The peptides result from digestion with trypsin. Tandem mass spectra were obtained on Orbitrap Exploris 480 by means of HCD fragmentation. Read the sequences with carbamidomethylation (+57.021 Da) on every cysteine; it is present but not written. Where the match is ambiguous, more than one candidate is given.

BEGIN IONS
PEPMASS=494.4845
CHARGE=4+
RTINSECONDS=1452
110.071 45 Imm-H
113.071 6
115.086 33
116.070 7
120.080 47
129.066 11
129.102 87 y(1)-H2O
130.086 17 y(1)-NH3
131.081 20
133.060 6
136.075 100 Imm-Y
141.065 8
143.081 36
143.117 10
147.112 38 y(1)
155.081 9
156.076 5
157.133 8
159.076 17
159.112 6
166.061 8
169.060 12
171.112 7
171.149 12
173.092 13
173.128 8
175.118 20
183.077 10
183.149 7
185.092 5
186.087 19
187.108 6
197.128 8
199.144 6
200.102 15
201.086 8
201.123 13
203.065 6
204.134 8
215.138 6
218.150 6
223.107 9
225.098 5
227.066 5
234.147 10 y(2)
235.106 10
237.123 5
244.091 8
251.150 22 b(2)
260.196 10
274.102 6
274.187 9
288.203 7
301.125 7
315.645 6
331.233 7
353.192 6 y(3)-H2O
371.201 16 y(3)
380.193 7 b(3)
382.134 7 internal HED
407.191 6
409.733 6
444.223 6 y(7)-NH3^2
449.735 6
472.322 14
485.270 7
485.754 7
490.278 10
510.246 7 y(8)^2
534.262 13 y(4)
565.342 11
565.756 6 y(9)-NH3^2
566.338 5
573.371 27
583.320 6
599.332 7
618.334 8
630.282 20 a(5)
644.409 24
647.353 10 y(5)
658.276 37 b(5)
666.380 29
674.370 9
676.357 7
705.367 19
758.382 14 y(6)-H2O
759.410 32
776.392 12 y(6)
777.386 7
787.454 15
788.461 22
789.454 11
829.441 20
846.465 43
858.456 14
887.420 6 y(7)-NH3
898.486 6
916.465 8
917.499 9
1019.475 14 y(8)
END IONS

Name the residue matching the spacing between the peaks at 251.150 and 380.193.
Taking the difference yields 129.043, in agreement with glutamate (E), residue mass 129.043.

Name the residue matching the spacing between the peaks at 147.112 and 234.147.
The residue mass of serine (S) is 87.032, which matches the gap of 87.035.

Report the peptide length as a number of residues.
Length: 16 residues.

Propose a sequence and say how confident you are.
LHEDYIGQDQELYHSK
Probability correct: 99%

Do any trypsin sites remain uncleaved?
Missed cleavages: none.

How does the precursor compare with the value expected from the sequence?
-1.5 ppm, based on a calculated m/z of 494.4853.

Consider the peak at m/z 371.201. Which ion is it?
It is y(3) at m/z 371.201: the last 3 residues (HSK), charge 1+.